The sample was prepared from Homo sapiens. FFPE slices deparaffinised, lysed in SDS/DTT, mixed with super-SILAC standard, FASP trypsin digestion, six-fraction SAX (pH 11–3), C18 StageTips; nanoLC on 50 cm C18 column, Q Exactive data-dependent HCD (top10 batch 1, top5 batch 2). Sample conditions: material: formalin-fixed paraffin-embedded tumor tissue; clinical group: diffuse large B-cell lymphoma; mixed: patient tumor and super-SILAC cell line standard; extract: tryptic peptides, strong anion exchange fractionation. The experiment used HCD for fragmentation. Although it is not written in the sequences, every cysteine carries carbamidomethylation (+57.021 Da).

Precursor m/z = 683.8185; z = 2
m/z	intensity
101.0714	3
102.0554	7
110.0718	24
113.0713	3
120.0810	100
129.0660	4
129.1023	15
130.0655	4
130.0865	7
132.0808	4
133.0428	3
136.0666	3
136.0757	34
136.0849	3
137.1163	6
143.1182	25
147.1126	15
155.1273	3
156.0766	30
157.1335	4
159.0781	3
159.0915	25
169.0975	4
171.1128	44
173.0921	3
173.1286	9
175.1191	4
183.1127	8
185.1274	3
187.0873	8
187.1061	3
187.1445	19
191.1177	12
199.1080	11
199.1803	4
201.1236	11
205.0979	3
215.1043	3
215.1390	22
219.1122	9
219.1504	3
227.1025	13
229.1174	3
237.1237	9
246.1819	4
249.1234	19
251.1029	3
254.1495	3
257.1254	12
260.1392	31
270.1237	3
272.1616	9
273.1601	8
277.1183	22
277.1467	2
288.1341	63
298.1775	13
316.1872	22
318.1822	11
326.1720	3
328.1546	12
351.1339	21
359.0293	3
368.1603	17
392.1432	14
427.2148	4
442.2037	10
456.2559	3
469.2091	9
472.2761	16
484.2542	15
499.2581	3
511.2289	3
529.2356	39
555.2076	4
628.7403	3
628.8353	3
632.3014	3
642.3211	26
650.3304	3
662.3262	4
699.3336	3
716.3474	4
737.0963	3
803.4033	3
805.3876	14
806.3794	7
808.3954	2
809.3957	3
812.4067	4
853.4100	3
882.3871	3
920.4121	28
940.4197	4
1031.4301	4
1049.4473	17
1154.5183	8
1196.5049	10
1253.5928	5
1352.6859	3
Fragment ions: 102.0554: imm E; 110.0718: imm H; 120.0810: imm F; 136.0757: imm Y; 143.1182: a2+; 156.0766: y1+; 171.1128: b2+; 257.1254: y2+; 318.1822: b3+; 392.1432: FED internal; 442.2037: y4+; 511.2289: y5-H2O+; 529.2356: y5+; 555.2076: FEDY internal; 642.3211: y6+; 805.3876: y7+; 920.4121: y8+; 1049.4473: y9+
Leading candidate: VAFEDYISNATH - 99%
Modified residues: none
Elemental formula: C61H87N15O21
Monoisotopic mass: 1365.6201 Da
Error: +1.7 ppm
Intensity explained: 40%
Organism: Homo sapiens